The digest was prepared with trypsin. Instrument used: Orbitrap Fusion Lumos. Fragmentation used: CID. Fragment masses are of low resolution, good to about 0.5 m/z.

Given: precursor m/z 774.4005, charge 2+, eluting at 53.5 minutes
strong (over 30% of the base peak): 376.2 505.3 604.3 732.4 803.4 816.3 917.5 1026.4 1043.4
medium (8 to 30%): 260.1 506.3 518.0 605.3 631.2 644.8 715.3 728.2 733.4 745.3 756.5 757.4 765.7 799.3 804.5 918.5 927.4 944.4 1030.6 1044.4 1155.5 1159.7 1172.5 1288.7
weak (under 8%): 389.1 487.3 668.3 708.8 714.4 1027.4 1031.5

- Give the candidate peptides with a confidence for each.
  MQEELNAQVEK(+229.16)
Conf.: 99%

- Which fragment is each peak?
  b2: 260.1
y1: 376.2
b3: 389.1
y2-H2O: 487.3
y2: 505.3
y2 isotope: 506.3
b4: 518.0
y3: 604.3
y3 isotope: 605.3
b5: 631.2
y9²⁺: 644.8
y10²⁺: 708.8
y4-H2O: 714.4
y4-NH3: 715.3
b6-NH3: 728.2
y4: 732.4
y4 isotope: 733.4
b6: 745.3
b7-NH3: 799.3
y5: 803.4
y5 isotope: 804.5
b7: 816.3
y6: 917.5
y6 isotope: 918.5
b8-NH3: 927.4
b8: 944.4
b9-NH3: 1026.4
b9-NH3 isotope: 1027.4
y7: 1030.6
y7 isotope: 1031.5
b9: 1043.4
b9 isotope: 1044.4
b10-NH3: 1155.5
y8: 1159.7
b10: 1172.5
y9: 1288.7

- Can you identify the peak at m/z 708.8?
  mz=708.8; ion=y10²⁺; description=the last 10 residues (QEELNAQVEK), charge 2+

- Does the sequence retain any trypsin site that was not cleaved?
  The peptide contains none.

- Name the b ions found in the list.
  b2, b3, b4, b5, b6, b7, b8, b9 and b10.

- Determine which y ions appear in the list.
  y1, y2, y3, y4, y5, y6, y7, y8, y9 and y10.